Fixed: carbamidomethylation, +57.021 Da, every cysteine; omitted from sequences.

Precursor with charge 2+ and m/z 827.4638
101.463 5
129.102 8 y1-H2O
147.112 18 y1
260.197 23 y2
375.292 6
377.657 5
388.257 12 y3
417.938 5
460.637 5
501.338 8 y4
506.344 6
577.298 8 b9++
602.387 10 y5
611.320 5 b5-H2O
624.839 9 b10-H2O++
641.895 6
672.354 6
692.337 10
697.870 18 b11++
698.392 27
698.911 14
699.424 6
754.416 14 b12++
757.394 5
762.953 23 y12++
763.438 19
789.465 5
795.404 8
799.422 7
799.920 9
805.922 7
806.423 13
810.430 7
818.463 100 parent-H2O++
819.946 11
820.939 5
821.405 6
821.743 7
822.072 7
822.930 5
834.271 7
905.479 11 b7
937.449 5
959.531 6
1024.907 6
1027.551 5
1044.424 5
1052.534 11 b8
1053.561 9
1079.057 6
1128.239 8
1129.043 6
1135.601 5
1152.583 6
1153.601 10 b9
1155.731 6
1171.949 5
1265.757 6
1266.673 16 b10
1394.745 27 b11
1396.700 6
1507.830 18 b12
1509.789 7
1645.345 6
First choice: EELTRYLFTLQIK [99%]
Modifications: none
Elemental formula: C77H124N18O22
Calculated monoisotopic mass: 1652.9138 Da
Precursor mass error: -0.4 ppm
Matched intensity: 51%
Neutral mass: 1652.913 Da
Stretches of unproven order: E2-L7

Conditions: Fragmentation technique: HCD. These are synthetic peptides, not a digest.